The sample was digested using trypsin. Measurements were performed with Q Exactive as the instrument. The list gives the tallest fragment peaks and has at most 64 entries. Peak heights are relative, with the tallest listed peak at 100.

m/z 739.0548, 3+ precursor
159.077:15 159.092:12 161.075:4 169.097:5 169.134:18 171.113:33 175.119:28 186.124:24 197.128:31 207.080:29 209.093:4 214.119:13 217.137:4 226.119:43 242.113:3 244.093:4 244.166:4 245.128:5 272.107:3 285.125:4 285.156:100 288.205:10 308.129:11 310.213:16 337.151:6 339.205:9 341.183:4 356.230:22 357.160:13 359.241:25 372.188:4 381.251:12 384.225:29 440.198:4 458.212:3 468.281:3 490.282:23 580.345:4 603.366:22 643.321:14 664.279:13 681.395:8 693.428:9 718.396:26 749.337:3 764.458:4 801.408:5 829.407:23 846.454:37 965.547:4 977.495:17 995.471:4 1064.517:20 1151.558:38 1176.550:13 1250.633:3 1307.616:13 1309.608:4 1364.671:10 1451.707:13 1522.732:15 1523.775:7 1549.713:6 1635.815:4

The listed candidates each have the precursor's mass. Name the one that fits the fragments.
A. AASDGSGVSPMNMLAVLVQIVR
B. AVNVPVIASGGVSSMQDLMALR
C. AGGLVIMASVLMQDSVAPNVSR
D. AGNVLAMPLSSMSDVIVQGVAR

Final answer: B, AVNVPVIASGGVSSMQDLMALR. For the b and y ions, the match counts are 1 for A, 22 for B, 1 for C and 1 for D.

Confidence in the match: very strong
Fragment ions: 175.119 -> y1 | 288.205 -> y2 | 359.241 -> y3 | 490.282 -> y4 | 603.366 -> y5 | 718.396 -> y6 | 846.454 -> y7 | 977.495 -> y8 | 1064.517 -> y9 | 1151.558 -> y10 | 1250.633 -> y11 | 1364.671 -> y13 | 1451.707 -> y14 | 1522.732 -> y15 | 1635.815 -> y16 | 171.113 -> b2 | 285.156 -> b3 | 384.225 -> b4 | 580.345 -> b6 | 693.428 -> b7 | 764.458 -> b8 | 965.547 -> b11 | 356.230 -> a4 | 159.077 -> internal AS | 169.134 -> internal VP-CO | 186.124 -> internal VN-CO | 197.128 -> internal VP | 214.119 -> internal VN | 244.093 -> internal QD | 310.213 -> internal PVI | 381.251 -> internal PVIA | 468.281 -> internal PVIAS